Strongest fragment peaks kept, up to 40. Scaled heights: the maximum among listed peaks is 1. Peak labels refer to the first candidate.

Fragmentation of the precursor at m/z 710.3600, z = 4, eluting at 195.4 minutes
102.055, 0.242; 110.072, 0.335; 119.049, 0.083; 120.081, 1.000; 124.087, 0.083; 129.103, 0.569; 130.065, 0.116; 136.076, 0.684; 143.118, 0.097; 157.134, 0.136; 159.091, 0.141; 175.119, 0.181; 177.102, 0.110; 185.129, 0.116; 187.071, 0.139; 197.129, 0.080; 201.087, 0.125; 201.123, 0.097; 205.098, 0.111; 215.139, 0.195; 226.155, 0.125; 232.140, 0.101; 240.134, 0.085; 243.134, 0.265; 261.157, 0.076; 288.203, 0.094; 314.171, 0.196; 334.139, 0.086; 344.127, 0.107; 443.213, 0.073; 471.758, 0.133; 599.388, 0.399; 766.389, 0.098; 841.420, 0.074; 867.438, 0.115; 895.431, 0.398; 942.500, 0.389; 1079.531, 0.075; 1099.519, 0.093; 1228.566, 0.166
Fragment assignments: E immonium = 102.055, F immonium = 120.081, y1-H2O = 129.103, Y immonium = 136.076, AI-CO internal = 157.134, FG-CO internal = 177.102, AI internal = 185.129, GE internal = 187.071, EA internal = 201.087, FG internal = 205.098, EI-CO internal = 215.139, PK internal = 226.155, EI internal = 243.134, y2 = 261.157, IEA internal = 314.171, FGE internal = 334.139, PMD internal = 344.127, EIEA internal = 443.213, y8++ = 471.758, y5 = 599.388, b6 = 766.389, a7 = 867.438, b7 = 895.431, y8 = 942.500, b9 = 1099.519, b10 = 1228.566
Assignment: IREYFGEFGEIEAIELPMDPKLNK
Est. probability: 90%
PTMs: none | Formula: C130H200N30O39S | Calculated mass: 2837.4310 Da | Explained intensity: 79% | Backbone bonds with an ion: 7 of 23 | Protein: Heterogeneous nuclear ribonucleoprotein A/B (HNRNPAB, Q99729) | Position in protein: 170-193 | Order not shown by the fragments: I1-G6, F8-G9, I11-L16, P17-D19, P20-L22, N23-K24

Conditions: Taxonomy: Homo sapiens. Experimental condition: material: peripheral blood mononuclear cells; treatment: inflammatory stimulation plus dexamethasone; extract: nuclear proteins; method: Q Exactive LC-MS/MS. Protease: trypsin. Method used for fragmentation: HCD.